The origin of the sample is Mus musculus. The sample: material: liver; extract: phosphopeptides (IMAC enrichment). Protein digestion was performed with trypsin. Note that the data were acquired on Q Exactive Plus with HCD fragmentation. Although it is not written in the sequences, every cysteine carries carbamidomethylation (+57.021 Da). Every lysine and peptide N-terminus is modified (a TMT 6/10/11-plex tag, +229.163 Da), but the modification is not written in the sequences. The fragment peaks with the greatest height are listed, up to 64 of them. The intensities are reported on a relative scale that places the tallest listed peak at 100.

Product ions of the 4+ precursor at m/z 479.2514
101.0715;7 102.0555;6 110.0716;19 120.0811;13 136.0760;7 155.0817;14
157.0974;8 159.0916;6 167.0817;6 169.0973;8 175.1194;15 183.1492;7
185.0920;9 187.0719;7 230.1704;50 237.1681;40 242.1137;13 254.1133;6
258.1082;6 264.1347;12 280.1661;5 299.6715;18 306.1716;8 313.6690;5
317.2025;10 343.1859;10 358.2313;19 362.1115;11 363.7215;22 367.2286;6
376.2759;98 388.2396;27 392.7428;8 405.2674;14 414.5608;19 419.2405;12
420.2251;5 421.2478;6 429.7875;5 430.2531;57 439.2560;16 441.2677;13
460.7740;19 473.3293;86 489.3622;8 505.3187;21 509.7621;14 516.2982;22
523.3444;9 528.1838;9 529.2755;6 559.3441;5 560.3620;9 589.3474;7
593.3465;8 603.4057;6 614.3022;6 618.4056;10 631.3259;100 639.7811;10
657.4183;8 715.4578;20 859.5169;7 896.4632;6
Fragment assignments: 376.28 (y1 +K), 473.33 (y2 +P), 237.17 (y2²⁺), 560.36 (y3 +S), 657.42 (y4 +P), 509.76 (y7²⁺ +PPS(+79.97)), 317.20 (b1 +S), 388.24 (b2 +A), 516.30 (b3 +Q), 631.33 (b4 +D), 896.46 (b7 +PPA), 363.72 (y5-H3PO4²⁺), 460.77 (y7-H3PO4²⁺), 593.35 (y10-H3PO4²⁺), 614.30 (b4-NH3), 157.10 (internal PS-CO), 167.08 (internal PS-H2O), 169.10 (internal PA), 185.09 (internal PS), 362.11 (internal PPS(+79.97)), 101.07 (Imm-Q), 230.17 (tag ion)
ID: SAQDPPAPPS(+79.97)PSPK, very strong, 98%
Modified residues: phosphorylation on S10
Formula: C76[13C]8H135N18[15N]2O28P
Backbone bonds with an ion: 9 of 13
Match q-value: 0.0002
From protein: RE1-silencing transcription factor (Rest, Q8VIG1)
Protein's organism: Mus musculus
Neutral mass: 1912.976 Da
Residues the ladder does not order: P5-A7, P8-S10